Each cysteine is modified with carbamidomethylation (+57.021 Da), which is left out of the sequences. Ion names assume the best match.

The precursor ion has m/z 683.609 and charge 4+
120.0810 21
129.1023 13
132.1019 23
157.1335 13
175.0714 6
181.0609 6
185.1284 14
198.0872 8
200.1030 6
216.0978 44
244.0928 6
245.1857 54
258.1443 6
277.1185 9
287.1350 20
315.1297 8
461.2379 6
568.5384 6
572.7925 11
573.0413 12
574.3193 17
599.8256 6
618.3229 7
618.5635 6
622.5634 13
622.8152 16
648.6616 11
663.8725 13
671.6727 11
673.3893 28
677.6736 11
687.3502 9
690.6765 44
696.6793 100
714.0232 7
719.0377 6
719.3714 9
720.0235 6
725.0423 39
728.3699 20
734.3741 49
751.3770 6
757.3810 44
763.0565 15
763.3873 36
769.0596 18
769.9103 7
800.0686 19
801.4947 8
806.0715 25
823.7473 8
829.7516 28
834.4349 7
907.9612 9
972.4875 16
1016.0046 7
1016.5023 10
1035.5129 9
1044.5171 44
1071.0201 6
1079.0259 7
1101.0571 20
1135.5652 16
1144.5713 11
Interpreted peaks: 132.1019 is y1 +L, 245.1857 is y2 +L, 175.0714 is b2 +SS, 461.2379 is b5 +SAK, 574.3193 is b6 +I, 673.3893 is b7 +V, 599.8256 is b12++, 663.8725 is b13++ +K, 769.9103 is b15++ +PD, 834.4349 is b16++ +E, 907.9612 is b17++ +F, 972.4875 is b18++ +E, 648.6616 is b18+++, 1016.0046 is b19++ +S, 677.6736 is b19+++, 1044.5171 is b20++ +G, 696.6793 is b20+++, 1101.0571 is b21++ +I, 734.3741 is b21+++, 1144.5713 is b22++ +S, 763.3873 is b22+++, 806.0715 is b23+++ +Q, 829.7516 is b24+++ +A, 244.0928 is b3-H2O, 315.1297 is b4-H2O, 1035.5129 is b20-H2O++, 1135.5652 is b22-H2O++, 157.1335 is int. AL-CO, 185.1284 is int. AL, 198.0872 is int. SQ-H2O, 200.1030 is int. QA, 216.0978 is int. SQ, 258.1443 is int. EK, 277.1185 is int. EF, 287.1350 is int. SQA, 120.0810 is immonium F, 1016.5023 is b19++ 13C
Candidate: SSSAKIVKPNGEKPDEFESGISQALL
How sure: confident
Bond coverage: 17 of 25
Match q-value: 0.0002
Species: Homo sapiens
Order taken from the database: S3-K5, K8-E12, P14-D15

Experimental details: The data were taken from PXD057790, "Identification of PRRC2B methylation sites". The material is from Homo sapiens. Sample details: strain: HEK 293T; extract: chymotrypsin digest. Cleaved with chymotrypsin. Setup: Q Exactive, HCD.